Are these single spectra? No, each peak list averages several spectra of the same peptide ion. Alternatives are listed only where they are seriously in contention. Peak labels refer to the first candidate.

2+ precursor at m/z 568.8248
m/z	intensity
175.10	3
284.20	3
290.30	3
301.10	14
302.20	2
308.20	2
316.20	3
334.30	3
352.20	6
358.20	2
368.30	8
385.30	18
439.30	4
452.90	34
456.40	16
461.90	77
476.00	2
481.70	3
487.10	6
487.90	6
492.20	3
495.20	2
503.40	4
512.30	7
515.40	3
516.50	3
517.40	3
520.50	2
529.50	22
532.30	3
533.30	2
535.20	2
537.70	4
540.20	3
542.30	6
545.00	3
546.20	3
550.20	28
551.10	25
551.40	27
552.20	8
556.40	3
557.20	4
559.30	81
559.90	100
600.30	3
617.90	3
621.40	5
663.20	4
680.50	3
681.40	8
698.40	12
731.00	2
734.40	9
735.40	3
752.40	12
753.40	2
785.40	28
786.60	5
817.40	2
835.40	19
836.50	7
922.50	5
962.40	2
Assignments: 175.10 -> y1 | 385.30 -> y3 | 456.40 -> y4 | 698.40 -> y6 | 785.40 -> y7 | 922.50 -> y8 | 461.90 -> y8++ | 512.30 -> y9++ | 352.20 -> b3 | 752.40 -> b7 | 368.30 -> y3-NH3 | 680.50 -> y6-H2O | 452.90 -> y8-H2O++ | 550.20 -> b5-H2O | 734.40 -> b7-H2O | 559.90 -> precursor-H2O++ | 735.40 -> b7-H2O isotope | 753.40 -> b7 isotope | 786.60 -> y7 isotope
Best match: LTHSELAPLR - almost certain
PTMs: none | Formula: C50H85N15O15 | Calculated mass: 1135.6350 Da | Order not fixed by the main ion series: E5-L6, P8-L9

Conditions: Taxonomy: Rattus norvegicus. Method used for fragmentation: CID. Fragments were measured at unit resolution, so match them within 0.5 m/z.